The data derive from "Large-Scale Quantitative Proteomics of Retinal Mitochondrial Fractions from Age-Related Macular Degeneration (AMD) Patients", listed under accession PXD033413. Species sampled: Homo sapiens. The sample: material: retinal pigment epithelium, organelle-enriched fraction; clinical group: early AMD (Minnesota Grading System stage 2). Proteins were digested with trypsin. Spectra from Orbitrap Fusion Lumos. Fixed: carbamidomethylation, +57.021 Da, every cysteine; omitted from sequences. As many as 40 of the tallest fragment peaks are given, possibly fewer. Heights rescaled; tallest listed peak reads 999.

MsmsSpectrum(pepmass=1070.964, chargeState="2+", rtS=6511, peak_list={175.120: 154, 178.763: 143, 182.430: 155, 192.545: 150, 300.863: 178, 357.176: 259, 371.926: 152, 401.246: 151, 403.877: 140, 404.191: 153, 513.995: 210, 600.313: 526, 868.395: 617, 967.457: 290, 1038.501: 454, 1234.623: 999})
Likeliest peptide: DLDSCNSDPVAVASCFVER (fairly confident)
PTMs: only the fixed ones; Intensity explained: 53%; Bond coverage: 5 of 18; From protein: Pleckstrin homology domain-containing family G member 3 (PLEKHG3, A1L390); Position in protein: 155-173; Neutral mass: 2139.913 Da; Residues whose order the peaks leave open: D1-D8, P9-V10, A13-E18
Annotated peaks: 175.12 y1, 868.40 y7, 967.46 y8, 1038.50 y9, 1234.62 y11